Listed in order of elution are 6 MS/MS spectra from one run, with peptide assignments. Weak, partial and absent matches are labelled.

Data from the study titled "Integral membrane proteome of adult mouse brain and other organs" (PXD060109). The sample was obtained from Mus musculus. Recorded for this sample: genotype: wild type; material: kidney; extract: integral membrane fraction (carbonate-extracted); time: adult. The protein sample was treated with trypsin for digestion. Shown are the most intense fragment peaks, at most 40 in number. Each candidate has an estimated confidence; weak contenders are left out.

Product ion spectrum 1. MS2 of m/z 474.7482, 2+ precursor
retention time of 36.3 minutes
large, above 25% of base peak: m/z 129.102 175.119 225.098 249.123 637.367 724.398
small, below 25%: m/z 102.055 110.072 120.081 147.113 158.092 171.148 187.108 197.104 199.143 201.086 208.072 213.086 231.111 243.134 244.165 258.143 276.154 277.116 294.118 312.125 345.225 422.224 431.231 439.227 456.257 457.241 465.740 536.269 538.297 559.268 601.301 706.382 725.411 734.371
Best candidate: SHSVVYTR (confidence 0.99)
Ions assigned: 110.072 is imm H; 158.092 is y(1)-NH3; 171.148 is int(VV-CO); 175.119 is y(1); 187.108 is int(SV); 197.104 is a(2); 199.143 is int(VV); 225.098 is b(2); 294.118 is b(3)-H2O; 312.125 is b(3); 422.224 is y(7)-H2O^2; 431.231 is y(7)^2; 439.227 is y(3); 465.740 is precursor-H2O^2; 538.297 is y(4); 637.367 is y(5); 706.382 is y(6)-H2O; 724.398 is y(6)

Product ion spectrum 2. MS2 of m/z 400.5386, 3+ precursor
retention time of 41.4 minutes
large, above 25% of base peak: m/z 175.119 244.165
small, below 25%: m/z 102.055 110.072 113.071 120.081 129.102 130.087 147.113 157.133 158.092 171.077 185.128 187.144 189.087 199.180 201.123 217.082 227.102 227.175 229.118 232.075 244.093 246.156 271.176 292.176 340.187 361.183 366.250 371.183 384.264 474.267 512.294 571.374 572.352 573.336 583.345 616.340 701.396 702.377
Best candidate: TN(deam)QETIISHR (confidence 0.45)
Ions assigned: 102.055 is imm E; 110.072 is imm H; 158.092 is y(1)-NH3; 175.119 is y(1); 189.087 is a(2); 217.082 is b(2); 512.294 is y(4)

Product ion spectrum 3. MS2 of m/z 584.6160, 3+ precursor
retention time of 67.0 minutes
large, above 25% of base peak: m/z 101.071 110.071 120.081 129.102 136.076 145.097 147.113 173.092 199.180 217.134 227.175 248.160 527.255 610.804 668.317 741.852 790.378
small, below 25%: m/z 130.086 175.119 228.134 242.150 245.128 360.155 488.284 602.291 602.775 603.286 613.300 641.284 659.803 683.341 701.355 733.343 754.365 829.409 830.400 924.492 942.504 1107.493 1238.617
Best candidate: TAPFDSRFPN(deam)QNQTK (confidence 0.35) / TAPFDSRFPNQN(deam)QTK (confidence 0.35) / TAPFDSRFPNQ(deam)NQTK (confidence 0.15) / TAPFDSRFPNQNQ(deam)TK (confidence 0.15)
Ions assigned (best match): 101.071 is imm Q; 120.081 is imm F; 129.102 is y(1)-H2O; 130.086 is y(1)-NH3; 145.097 is a(2); 147.113 is y(1); 173.092 is b(2); 217.134 is int(PF-CO); 242.150 is a(3); 245.128 is int(PF); 248.160 is y(2); 360.155 is int(PFD); 527.255 is y(13)^3; 602.291 is y(10)-NH3^2; 603.286 is int(PFDSR); 610.804 is y(10)^2; 659.803 is y(11)-NH3^2; 668.317 is y(11)^2; 733.343 is y(6); 741.852 is y(12)^2; 790.378 is y(13)^2; 830.400 is y(7)

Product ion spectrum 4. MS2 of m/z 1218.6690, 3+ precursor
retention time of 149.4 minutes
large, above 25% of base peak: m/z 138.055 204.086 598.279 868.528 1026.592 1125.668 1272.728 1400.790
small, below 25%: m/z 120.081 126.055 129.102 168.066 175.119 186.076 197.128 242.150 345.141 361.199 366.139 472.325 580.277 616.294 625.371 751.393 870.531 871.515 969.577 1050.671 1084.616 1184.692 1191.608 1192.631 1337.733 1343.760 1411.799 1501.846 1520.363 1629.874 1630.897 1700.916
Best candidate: TPAPSPQTSLPNPITYLTKAYDLVVDWPVTLVR at M+1 (confidence 0.55) / TPAPSPQTSLPN(deam)PITYLTKAYDLVVDWPVTLVR (confidence 0.05)
Ions assigned (best match): 175.119 is y(1); 242.150 is a(3); 870.531 is y(7); 1084.616 is y(9); 1191.608 is b(12); 1411.799 is y(12)

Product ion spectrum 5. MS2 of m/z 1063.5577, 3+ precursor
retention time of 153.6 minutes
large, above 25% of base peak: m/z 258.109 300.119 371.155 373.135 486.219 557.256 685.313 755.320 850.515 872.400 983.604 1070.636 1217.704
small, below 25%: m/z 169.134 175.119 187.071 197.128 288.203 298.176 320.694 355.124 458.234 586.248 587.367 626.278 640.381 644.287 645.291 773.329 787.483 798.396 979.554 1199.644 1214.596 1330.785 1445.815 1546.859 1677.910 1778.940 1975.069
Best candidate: (fo)-SAADIASEVLQTPVTMTDLFSPVSIWLLR (confidence 0.90)
Ions assigned: 169.134 is int(PV-CO); 175.119 is y(1); 187.071 is b(2); 197.128 is int(PV); 258.109 is b(3); 288.203 is y(2); 298.176 is int(TPV); 355.124 is b(4)-H2O; 373.135 is b(4); 486.219 is b(5); 557.256 is b(6); 587.367 is y(4); 626.278 is b(7)-H2O; 644.287 is b(7); 645.291 is int(PVTMTD); 755.320 is b(8)-H2O; 773.329 is b(8); 787.483 is y(6); 872.400 is b(9); 983.604 is y(8); 1070.636 is y(9); 1214.596 is b(12); 1217.704 is y(10); 1330.785 is y(11); 1445.815 is y(12); 1546.859 is y(13); 1677.910 is y(14); 1778.940 is y(15); 1975.069 is y(17)

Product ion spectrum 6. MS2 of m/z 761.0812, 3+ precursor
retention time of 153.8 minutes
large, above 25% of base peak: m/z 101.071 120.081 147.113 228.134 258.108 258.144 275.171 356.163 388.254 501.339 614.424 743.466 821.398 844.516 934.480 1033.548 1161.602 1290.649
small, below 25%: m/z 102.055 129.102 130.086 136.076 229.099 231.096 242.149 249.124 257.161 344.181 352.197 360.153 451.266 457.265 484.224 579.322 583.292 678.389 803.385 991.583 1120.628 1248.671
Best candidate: C(pyrocam)IVQVTHLVQEFTEIIIQK (confidence 0.70)
Ions assigned: 101.071 is imm Q; 102.055 is imm E; 120.081 is imm F; 129.102 is y(1)-H2O; 130.086 is y(1)-NH3; 147.113 is y(1); 228.134 is int(VQ); 229.099 is a(2); 231.096 is int(TE); 242.149 is int(IQ); 249.124 is int(FT); 257.161 is y(2)-H2O; 258.108 is int(QE); 258.144 is y(2)-NH3; 275.171 is y(2); 344.181 is int(TEI); 352.197 is int(THL); 356.163 is b(3); 388.254 is y(3); 451.266 is int(VTHL); 457.265 is int(TEII); 484.224 is b(4); 501.339 is y(4); 583.292 is b(5); 614.424 is y(5); 743.466 is y(6); 803.385 is b(7)-H2O; 821.398 is b(7); 844.516 is y(7); 934.480 is b(8); 991.583 is y(8); 1033.548 is b(9); 1120.628 is y(9); 1161.602 is b(10); 1248.671 is y(10); 1290.649 is b(11)